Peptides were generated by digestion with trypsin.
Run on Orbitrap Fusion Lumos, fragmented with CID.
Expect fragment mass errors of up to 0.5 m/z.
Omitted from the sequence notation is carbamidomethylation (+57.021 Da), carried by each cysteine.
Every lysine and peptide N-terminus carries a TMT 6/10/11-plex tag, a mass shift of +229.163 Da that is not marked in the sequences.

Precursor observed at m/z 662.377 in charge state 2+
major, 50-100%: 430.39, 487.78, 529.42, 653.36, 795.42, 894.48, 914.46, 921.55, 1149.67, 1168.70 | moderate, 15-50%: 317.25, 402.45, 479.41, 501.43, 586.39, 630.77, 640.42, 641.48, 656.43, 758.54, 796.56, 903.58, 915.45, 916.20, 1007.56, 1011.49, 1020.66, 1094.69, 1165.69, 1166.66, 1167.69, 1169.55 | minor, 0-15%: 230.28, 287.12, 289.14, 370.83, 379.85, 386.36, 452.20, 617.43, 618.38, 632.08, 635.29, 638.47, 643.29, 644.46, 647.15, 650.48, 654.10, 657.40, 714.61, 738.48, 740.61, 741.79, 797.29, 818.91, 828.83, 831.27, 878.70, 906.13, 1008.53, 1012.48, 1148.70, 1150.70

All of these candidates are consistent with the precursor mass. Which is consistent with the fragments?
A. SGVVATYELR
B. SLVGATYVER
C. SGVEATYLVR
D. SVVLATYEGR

Answer: B
b and y ion matches: 4 for A, 13 for B, 3 for C and 3 for D.

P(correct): 99%
Interpreted peaks: 738.48 y6, 795.42 y7, 894.48 y8, 1007.56 y9, 317.25 b1, 430.39 b2, 529.42 b3, 586.39 b4, 758.54 b6, 921.55 b7, 1020.66 b8, 1149.67 b9, 287.12 y2-NH3, 386.36 y3-NH3, 650.48 y5-NH3, 903.58 b7-H2O, 289.14 a1, 402.45 a2, 501.43 a3, 653.36 p-H2O++, 796.56 y7 isotope, 1008.53 y9 isotope, 1150.70 b9 isotope